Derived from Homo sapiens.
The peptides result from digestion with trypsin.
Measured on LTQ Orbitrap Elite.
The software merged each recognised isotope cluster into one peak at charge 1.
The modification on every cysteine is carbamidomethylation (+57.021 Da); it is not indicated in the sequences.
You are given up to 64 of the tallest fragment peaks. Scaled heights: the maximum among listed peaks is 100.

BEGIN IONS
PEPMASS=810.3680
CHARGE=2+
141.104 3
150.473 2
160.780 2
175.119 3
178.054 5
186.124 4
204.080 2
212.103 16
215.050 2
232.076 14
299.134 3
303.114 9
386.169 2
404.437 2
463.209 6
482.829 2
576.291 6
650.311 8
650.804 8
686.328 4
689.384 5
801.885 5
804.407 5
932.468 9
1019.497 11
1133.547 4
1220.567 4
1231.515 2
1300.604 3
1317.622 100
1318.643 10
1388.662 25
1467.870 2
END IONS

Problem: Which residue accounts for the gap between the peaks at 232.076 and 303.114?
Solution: The step is 71.038; alanine (A) has residue mass 71.037 and matches it.

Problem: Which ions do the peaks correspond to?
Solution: 175.119 y(1)+, 463.209 y(3)+, 576.291 y(4)+, 689.384 y(5)+, 804.407 y(6)+, 932.468 y(8)+, 1019.497 y(9)+, 1133.547 y(10)+, 1220.567 y(11)+, 1317.622 y(12)+, 1388.662 y(13)+, 232.076 b(2)+, 303.114 b(3)+, 1300.604 y(12)-NH3+, 650.311 y(12)-H2O++, 650.804 y(12)-NH3++, 686.328 y(13)-NH3++, 204.080 a(2)+, 299.134 int(PSN), 386.169 int(PSNS)

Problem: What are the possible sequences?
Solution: ACAPSNSGADLLCQR, probability 99%

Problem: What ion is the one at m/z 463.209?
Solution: Identity of m/z 463.209: y(3)+ - the last 3 residues (CQR), charge 1+.

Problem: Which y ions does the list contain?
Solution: y1, y3, y4, y5, y6, y8, y9, y10, y11, y12 and y13.